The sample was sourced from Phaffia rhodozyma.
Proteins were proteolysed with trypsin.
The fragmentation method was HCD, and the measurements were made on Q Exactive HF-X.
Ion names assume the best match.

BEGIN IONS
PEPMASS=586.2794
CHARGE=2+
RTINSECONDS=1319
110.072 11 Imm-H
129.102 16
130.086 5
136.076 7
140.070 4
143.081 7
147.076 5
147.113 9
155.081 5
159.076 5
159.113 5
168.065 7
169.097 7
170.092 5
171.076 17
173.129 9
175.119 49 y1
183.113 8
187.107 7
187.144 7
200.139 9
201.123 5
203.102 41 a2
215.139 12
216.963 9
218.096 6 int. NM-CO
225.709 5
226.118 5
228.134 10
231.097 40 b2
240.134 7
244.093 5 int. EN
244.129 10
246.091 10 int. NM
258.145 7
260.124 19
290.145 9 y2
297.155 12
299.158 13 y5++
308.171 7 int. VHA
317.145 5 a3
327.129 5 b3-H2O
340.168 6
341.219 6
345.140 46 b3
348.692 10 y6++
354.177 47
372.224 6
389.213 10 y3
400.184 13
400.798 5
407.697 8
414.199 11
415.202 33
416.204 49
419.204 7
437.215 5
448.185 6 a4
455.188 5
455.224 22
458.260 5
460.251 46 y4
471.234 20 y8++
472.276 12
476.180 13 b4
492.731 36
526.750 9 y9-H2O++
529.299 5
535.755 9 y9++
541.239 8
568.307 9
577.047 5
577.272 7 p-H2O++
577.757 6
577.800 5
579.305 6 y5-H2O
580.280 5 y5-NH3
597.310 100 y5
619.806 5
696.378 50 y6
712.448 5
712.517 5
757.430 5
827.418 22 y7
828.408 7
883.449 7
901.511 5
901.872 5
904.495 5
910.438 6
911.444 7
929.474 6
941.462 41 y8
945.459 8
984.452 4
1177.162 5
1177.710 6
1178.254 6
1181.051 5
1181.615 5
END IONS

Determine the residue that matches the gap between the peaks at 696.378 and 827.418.
Delta = 131.040; match: methionine (M) (residue mass 131.040).

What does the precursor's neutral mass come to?
It comes to 1170.544 Da, via (m/z − 1.00728) × 2.

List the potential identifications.
TENMVHAVDR (99%)

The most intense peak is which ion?
m/z 597.310 is labelled y5, which refers to the last 5 residues (HAVDR), charge 1+.

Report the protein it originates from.
arginine--tRNA ligase (A0A0F7SHG0), residues 309 to 318.

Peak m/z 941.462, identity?
m/z 941.462 corresponds to y8, i.e. the last 8 residues (NMVHAVDR), charge 1+.